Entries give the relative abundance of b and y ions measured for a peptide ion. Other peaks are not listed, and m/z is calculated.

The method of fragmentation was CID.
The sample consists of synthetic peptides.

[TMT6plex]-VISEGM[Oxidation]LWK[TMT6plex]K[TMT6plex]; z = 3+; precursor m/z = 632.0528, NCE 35
329.239	533 b1
367.270	156 y2 2+
376.276	489 y1
442.323	311 b2
460.310	489 y3 2+
516.852	355 y4 2+
529.355	178 b3
590.370	22 y5 2+
618.881	533 y6 2+
658.397	422 b4
683.402	67 y7 2+
715.419	133 b5
726.918	511 y8 2+
733.534	311 y2
759.941	267 b9 2+
783.460	1000 y9 2+
862.454	178 b6
919.613	133 y3
975.538	111 b7
1032.697	44 y4
1161.618	22 b8

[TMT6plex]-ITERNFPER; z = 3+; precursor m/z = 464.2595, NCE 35
175.119	300 y1
201.111	20 y3 2+
274.645	10 y4 2+
304.162	30 y2
343.254	80 b1
365.226	240 b4 2+
401.214	340 y3
409.717	430 y6 2+
422.248	220 b5 2+
444.302	150 b2
474.238	10 y7 2+
495.782	280 b6 2+
524.762	90 y8 2+
544.309	170 b7 2+
548.283	120 y4
573.345	220 b3
608.830	1000 b8 2+
662.326	140 y5

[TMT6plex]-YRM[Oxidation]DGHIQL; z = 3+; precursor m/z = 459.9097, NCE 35
260.160	40 y2
373.245	80 y3
406.202	40 b4 2+
503.242	780 b6 2+
559.784	1000 b7 2+
623.814	300 b8 2+

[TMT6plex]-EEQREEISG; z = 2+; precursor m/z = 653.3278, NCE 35
276.155	10 y3
345.674	130 y6 2+
359.213	110 b1
386.711	80 b4 2+
409.704	40 y7 2+
451.232	170 b5 2+
474.225	50 y8 2+
488.255	310 b2
515.754	920 b6 2+
534.241	50 y5
572.296	260 b7 2+
615.812	1000 b8 2+
616.314	590 b3
690.342	80 y6
772.415	30 b4
818.400	220 y7
901.458	30 b5
947.443	50 y8
1030.500	40 b6
1143.584	20 b7

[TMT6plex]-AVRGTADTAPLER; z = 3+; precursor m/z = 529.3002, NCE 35
175.119	90 y1
257.653	40 y4 2+
278.692	50 b3 2+
301.207	20 b1
304.162	10 y2
307.203	10 b4 2+
343.695	10 y6 2+
357.727	20 b5 2+
393.245	30 b6 2+
400.276	40 b2
417.246	20 y3
450.759	1000 b7 2+
487.251	20 y9 2+
501.283	110 b8 2+
514.298	340 y4
536.801	190 b9 2+
585.336	180 y5
593.812	10 y11 2+
641.869	140 b11 2+
643.347	20 y12 2+
686.383	500 y6
706.391	520 b12 2+
714.446	140 b5
801.410	50 y7
872.447	20 y8
1030.516	20 y10
1072.595	40 b9